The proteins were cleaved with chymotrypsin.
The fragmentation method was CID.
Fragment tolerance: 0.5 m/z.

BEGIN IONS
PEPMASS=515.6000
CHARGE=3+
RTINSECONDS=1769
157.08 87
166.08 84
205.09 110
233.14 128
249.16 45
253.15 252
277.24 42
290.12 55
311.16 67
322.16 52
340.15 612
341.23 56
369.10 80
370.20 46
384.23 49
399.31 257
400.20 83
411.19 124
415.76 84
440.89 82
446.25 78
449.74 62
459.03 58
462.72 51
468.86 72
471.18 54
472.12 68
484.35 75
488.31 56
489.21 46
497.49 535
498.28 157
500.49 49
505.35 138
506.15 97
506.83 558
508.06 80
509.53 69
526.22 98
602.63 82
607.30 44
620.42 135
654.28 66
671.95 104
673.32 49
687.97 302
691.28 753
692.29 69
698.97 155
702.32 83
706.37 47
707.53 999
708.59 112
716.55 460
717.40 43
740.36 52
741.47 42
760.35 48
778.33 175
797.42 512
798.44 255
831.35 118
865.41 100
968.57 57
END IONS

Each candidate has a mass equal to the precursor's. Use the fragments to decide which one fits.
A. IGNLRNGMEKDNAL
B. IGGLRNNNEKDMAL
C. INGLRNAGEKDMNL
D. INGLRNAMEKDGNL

Best fit: B
b and y ions matched: 6 for A, 12 for B, 5 for C and 5 for D.

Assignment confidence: confident
Peaks accounted for:
707.53 → b13(2+)
497.49 → b5
716.55 → y13(2+)
687.97 → y12(2+)
411.19 → y7(2+) or b8-H2O(2+)
671.95 → b12(2+)
602.63 → y10(2+)
968.57 → b9
706.37 → y6
249.16 → b5(2+)